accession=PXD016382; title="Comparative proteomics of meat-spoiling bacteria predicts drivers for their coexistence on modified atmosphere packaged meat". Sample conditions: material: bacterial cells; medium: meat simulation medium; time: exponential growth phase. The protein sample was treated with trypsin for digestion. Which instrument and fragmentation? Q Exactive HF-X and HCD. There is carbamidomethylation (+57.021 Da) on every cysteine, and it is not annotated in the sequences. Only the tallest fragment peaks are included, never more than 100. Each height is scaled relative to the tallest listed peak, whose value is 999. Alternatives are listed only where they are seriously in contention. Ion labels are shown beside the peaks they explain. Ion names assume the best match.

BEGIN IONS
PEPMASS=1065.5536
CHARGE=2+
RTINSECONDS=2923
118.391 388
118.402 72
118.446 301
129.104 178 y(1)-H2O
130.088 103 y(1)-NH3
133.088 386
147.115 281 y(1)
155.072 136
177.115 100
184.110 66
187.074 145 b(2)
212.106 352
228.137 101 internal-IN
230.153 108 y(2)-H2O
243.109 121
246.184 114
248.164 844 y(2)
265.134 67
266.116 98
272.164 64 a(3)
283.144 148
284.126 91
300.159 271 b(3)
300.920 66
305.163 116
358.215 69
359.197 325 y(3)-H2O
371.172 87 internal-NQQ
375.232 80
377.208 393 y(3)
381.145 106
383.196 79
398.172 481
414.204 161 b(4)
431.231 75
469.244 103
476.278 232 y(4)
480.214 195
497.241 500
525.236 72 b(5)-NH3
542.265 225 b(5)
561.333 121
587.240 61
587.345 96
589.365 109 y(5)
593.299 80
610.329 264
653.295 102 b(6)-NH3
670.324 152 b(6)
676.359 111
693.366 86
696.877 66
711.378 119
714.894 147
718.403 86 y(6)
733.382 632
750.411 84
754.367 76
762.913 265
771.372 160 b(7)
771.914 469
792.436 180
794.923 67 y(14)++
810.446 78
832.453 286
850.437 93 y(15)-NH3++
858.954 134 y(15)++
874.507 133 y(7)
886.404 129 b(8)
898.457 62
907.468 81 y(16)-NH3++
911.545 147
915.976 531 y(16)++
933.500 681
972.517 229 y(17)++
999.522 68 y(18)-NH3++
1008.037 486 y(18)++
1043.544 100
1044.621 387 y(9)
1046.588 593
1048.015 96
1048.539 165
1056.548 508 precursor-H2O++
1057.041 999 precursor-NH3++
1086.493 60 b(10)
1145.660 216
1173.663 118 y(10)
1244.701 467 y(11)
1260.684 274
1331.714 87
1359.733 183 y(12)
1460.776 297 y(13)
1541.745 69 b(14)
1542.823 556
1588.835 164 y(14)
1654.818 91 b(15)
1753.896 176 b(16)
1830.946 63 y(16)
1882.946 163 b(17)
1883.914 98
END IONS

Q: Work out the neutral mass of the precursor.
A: Computed: 2129.093 Da. Method: (m/z − 1.00728) × 2.

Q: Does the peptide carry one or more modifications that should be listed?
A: Modifications to report: none.

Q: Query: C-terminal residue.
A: That is lysine (K).

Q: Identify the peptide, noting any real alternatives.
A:
* DAINQQTDAEGLRELVETK, 0.99

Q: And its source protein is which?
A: Tyrosine--tRNA ligase (tyrS, A0A2R8A3N8, Carnobacterium divergens), residues 11 to 29.

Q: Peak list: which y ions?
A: y1, y2, y3, y4, y5, y6, y7, y9, y10, y11, y12, y13, y14, y15, y16, y17 and y18.